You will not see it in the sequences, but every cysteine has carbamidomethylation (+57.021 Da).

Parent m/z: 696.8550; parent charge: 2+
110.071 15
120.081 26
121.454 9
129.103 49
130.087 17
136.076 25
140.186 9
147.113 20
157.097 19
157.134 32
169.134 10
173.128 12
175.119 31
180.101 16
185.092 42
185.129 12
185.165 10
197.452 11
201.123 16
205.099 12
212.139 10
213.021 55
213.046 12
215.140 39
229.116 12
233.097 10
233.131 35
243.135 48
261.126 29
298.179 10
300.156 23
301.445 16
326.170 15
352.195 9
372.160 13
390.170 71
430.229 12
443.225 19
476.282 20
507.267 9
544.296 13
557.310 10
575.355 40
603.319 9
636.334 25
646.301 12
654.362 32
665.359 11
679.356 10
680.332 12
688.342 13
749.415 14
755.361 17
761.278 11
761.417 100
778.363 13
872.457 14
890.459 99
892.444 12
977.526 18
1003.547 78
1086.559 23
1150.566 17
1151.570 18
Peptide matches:
#1 LEM[Oxidation]LEGEVSTLR | 99%
Modified residues: oxidation on M3; Molecular formula: C58H101N15O22S; Calculated mass: 1391.6966 Da; Precursor error: -0.8 ppm; Intensity explained: 43%; Protein match: Tenascin isoform X1 (tnca, A0AB32TRK9); Position in protein: 127-138; Precursor neutral mass: 1391.695 Da
Fragment assignments:
| m/z | ion |
|---|---|
| 175.12 | y1 |
| 215.14 | a2 |
| 243.14 | b2 |
| 300.16 | internal LEG |
| 326.17 | b3-CH4SO |
| 372.16 | b3-H2O |
| 390.17 | b3 |
| 476.28 | y4 |
| 575.36 | y5 |
| 688.34 | prec-NH3(2+) |
| 761.42 | y7 |
| 872.46 | y8-H2O |
| 890.46 | y8 |
| 1003.55 | y9 |
| 1150.57 | y10 |
| 1151.57 | y10+i |

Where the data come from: The material is from Danio rerio. Experimental condition: material: gastrointestinal tract. Digestion protease: trypsin. The peptide ions were fragmented by HCD; the mass spectrometer was Q Exactive HF.